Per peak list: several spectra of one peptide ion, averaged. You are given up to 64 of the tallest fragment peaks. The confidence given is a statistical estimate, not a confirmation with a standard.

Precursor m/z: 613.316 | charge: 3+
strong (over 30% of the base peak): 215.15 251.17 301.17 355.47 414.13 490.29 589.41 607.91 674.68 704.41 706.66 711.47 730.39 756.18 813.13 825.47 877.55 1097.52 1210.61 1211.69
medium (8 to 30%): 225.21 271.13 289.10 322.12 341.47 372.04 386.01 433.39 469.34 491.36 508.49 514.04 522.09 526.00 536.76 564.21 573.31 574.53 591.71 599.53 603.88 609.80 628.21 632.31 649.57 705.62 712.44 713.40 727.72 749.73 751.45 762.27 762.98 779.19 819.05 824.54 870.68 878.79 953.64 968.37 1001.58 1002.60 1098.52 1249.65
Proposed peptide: DVIYHIETYDVTTIR
Confidence: 99%
Alternative assignments: nothing close
Mods: none
Chemical formula: C83H128N20O27
Calculated monoisotopic mass: 1836.9258 Da
Explained intensity: 27%
Bond coverage: 8 of 14
Source protein: Asparagine synthetase B [glutamine-hydrolyzing] (asnB, P22106)
Organism: Escherichia coli
Residues the ladder does not order: D1-V2, Y4-H5, T8-Y9, T12-R15
Ions assigned:
215.15	b2
490.29	y4
491.36	y4 13C
589.41	y5
628.21	b5
674.68	y11++ or b11++
704.41	y6
756.18	y12++
968.37	y8
1097.52	y9
1098.52	y9 13C
1210.61	y10
1211.69	y10 13C
1249.65	b10

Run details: Origin (species): Escherichia coli. Fragmentation technique: HCD. Fragment tolerance: 0.5 m/z.